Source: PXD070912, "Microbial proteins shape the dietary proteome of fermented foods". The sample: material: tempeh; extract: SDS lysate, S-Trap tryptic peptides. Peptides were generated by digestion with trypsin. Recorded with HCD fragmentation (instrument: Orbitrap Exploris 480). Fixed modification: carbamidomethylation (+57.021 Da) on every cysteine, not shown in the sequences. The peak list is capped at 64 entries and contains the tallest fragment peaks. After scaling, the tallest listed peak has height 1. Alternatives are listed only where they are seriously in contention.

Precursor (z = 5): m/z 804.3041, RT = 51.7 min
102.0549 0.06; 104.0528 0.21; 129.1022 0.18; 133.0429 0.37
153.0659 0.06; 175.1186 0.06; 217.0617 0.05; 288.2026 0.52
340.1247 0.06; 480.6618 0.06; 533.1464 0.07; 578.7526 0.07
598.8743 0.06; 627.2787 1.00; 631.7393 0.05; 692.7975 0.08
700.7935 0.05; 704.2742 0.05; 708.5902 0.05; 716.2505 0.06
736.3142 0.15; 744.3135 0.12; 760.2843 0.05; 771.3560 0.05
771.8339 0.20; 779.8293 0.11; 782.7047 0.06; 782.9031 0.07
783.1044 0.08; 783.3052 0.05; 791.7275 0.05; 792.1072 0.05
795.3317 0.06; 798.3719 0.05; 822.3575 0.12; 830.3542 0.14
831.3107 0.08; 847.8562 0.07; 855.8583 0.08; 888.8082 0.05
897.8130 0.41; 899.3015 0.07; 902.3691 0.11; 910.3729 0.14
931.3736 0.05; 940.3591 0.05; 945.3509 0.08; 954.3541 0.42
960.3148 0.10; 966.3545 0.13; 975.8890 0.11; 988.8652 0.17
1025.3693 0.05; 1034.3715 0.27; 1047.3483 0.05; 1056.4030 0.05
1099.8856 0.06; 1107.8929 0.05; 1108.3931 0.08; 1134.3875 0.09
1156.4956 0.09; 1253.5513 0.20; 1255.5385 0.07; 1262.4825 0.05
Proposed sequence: SDHSSSDDESSKPCCDLCMCTASM[Oxidation]PPQCHCADIR
Assignment confidence: fair
Alternative assignments: SDHSSSDDESSKPCCDLCM[Oxidation]CTASMPPQCHCADIR - speculative
The site of the modification is ambiguous.
Observed mass: 4016.484 Da
Fragment assignments, taking the likeliest candidate:
102.0549 0.06 imm E; 104.0528 0.21 imm M; 129.1022 0.18 n/a; 133.0429 0.37 imm C(cam)
153.0659 0.06 n/a; 175.1186 0.06 y(1); 217.0617 0.05 n/a; 288.2026 0.52 y(2)
340.1247 0.06 b(3); 480.6618 0.06 b(9)++; 533.1464 0.07 int PCCD; 578.7526 0.07 y(9)++
598.8743 0.06 b(16)+++; 627.2787 1.00 y(10)++; 631.7393 0.05 b(12)++; 692.7975 0.08 n/a
700.7935 0.05 y(11)++; 704.2742 0.05 y(17)+++; 708.5902 0.05 n/a; 716.2505 0.06 b(7)
736.3142 0.15 n/a; 744.3135 0.12 y(12)++; 760.2843 0.05 b(14)++; 771.3560 0.05 y(6)
771.8339 0.20 n/a; 779.8293 0.11 y(13)++; 782.7047 0.06 n/a; 782.9031 0.07 n/a
783.1044 0.08 n/a; 783.3052 0.05 n/a; 791.7275 0.05 n/a; 792.1072 0.05 n/a
795.3317 0.06 n/a; 798.3719 0.05 n/a; 822.3575 0.12 n/a; 830.3542 0.14 y(14)++
831.3107 0.08 n/a; 847.8562 0.07 n/a; 855.8583 0.08 n/a; 888.8082 0.05 b(16)-H2O++
897.8130 0.41 b(16)++; 899.3015 0.07 n/a; 902.3691 0.11 n/a; 910.3729 0.14 y(15)++
931.3736 0.05 n/a; 940.3591 0.05 n/a; 945.3509 0.08 b(17)-H2O++; 954.3541 0.42 b(17)++
960.3148 0.10 b(9); 966.3545 0.13 n/a; 975.8890 0.11 y(16)++; 988.8652 0.17 n/a
1025.3693 0.05 b(18)-H2O++; 1034.3715 0.27 b(18)++; 1047.3483 0.05 b(10); 1056.4030 0.05 n/a
1099.8856 0.06 b(19)++; 1107.8929 0.05 n/a; 1108.3931 0.08 n/a; 1134.3875 0.09 b(11)
1156.4956 0.09 y(9); 1253.5513 0.20 y(10); 1255.5385 0.07 n/a; 1262.4825 0.05 b(12)